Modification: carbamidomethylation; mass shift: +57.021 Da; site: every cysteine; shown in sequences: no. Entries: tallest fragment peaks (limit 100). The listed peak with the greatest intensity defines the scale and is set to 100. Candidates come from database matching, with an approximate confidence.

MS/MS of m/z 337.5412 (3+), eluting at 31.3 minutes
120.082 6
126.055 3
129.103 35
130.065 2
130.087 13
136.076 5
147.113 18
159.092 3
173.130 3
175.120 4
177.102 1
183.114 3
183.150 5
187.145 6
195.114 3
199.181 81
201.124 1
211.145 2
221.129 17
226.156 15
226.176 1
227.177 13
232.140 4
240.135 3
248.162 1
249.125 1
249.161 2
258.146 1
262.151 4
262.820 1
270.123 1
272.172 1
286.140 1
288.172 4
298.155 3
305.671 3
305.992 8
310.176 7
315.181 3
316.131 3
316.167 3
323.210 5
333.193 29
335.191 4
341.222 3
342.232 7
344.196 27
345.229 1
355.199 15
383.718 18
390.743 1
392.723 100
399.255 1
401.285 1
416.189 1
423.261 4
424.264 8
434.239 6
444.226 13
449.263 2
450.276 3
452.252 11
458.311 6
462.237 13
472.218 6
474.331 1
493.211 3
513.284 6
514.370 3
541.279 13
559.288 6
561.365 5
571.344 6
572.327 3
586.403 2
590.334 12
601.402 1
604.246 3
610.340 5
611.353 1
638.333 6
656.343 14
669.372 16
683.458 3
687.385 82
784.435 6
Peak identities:
147.113,y1 +K
333.193,y2 +W
462.237,y3 +E
590.334,y4 +K
687.385,y5 +P
344.196,y5 2+
784.435,y6 +P
392.723,y6 2+
262.151,y6 3+
449.263,y7 2+ +I
227.177,b2 +II
129.103,y1-H2O
130.087,y1-NH3
315.181,y2-H2O
316.167,y2-NH3
444.226,y3-H2O
669.372,y5-H2O
335.191,y5-H2O 2+
383.718,y6-H2O 2+
199.181,a2
183.150,internal IP-CO
195.114,internal PP
211.145,internal IP
226.156,internal PK
240.135,internal KE-H2O
258.146,internal KE
316.131,internal EW
323.210,internal PPK
355.199,internal PKE
452.252,internal PPKE
541.279,internal PKEW
638.333,internal PPKEW
159.092,Imm-W
Candidates, best first: {"IIPPKEWK": "99%"}
PTMs: none | Chemical formula: C50H79N11O11 | Theoretical neutral mass: 1009.5961 Da | Precursor mass error: +5.6 ppm | Bonds covered: 7 of 7 | Stretches of unproven order: none

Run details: Sample species: Homo sapiens. Proteolytic enzyme: trypsin. Fragmentation was done with HCD.